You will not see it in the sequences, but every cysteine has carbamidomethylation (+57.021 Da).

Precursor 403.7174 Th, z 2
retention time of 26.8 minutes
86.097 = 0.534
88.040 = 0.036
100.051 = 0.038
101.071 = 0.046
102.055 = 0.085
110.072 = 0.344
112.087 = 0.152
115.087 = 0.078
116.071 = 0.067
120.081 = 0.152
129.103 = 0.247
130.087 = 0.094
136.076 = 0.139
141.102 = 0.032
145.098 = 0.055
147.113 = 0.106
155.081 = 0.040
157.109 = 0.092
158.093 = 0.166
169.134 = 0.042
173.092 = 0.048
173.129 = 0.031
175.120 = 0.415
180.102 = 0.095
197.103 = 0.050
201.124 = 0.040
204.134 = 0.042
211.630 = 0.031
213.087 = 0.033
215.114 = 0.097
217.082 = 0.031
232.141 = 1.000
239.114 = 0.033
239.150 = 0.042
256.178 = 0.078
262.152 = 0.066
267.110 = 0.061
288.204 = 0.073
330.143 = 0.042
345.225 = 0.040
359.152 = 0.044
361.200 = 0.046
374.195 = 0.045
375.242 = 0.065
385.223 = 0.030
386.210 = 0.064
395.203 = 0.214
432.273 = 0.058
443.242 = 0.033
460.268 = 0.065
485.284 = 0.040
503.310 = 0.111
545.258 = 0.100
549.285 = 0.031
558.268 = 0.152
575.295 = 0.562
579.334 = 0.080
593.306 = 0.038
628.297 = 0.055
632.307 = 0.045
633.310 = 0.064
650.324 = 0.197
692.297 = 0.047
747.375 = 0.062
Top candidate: RGFVDGR
ID confidence: 99%
Alternatives: none found
Elemental formula: C34H55N13O10
Intensity explained: 50%
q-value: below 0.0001
Order not shown by the fragments: none
Peak identities: 88.04 (imm D) | 112.09 (imm R-NH3) | 120.08 (imm F) | 157.11 (y1-H2O+) | 158.09 (y1-NH3+) | 175.12 (y1+) | 197.10 (b2-NH3+) | 215.11 (y2-NH3+) | 232.14 (y2+) | 330.14 (y3-NH3+) | 361.20 (b3+) | 395.20 (p-NH3++) | 432.27 (a4+) | 443.24 (b4-NH3+) | 460.27 (b4+) | 558.27 (b5-NH3+) | 575.30 (b5+) | 593.31 (y5+) | 650.32 (y6+)

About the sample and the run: Biological source: Bombyx mori. Experimental condition: material: whole animal; time: pupa, day 3 post-pupation; stage: pupa. enzyme=trypsin. The instrument was Orbitrap Exploris 480, and the fragmentation method was HCD.